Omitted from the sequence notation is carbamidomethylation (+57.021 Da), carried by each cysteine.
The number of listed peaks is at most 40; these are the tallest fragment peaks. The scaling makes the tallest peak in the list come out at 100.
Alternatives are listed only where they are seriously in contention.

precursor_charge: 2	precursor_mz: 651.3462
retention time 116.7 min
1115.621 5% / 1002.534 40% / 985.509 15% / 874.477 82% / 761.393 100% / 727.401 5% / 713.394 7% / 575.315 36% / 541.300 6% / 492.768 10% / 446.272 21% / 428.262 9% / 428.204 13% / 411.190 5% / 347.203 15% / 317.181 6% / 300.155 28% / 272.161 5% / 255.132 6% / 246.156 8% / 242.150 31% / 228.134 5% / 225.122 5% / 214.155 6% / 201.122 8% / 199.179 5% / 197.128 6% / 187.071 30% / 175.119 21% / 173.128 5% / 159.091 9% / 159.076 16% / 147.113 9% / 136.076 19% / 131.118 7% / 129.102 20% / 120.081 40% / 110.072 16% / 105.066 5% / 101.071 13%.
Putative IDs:
1) DALQLWEVTAR	firm
Modifications: none | Formula: C58H92N16O18 | Cleavages seen: 9 of 10 | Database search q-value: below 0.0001 | Protein match: Polyunsaturated fatty acid lipoxygenase ALOX12 (Alox12, P39655) | Protein positions: 463-473 | Protein's organism: Mus musculus | Measured neutral mass: 1300.678 Da | Residues the ladder does not order: D1-A2
Assignments:
101.071,Imm-Q
159.076,a2
159.091,Imm-W
173.128,internal VT-CO
175.119,y1
187.071,b2
201.122,internal VT
214.155,internal LQ-CO
242.150,internal LQ
246.156,y2
272.161,a3
300.155,b3
347.203,y3
411.190,b4-NH3
428.262,y4-H2O
446.272,y4
492.768,y8-H2O(2+)
541.300,b5
575.315,y5
761.393,y6
874.477,y7
985.509,y8-NH3
1002.534,y8
1115.621,y9

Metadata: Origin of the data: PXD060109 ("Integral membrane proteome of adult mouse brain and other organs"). The specimen is from Mus musculus. Conditions of this sample: genotype: wild type; material: spleen; extract: integral membrane fraction (carbonate-extracted); time: adult. Cleavage enzyme: trypsin.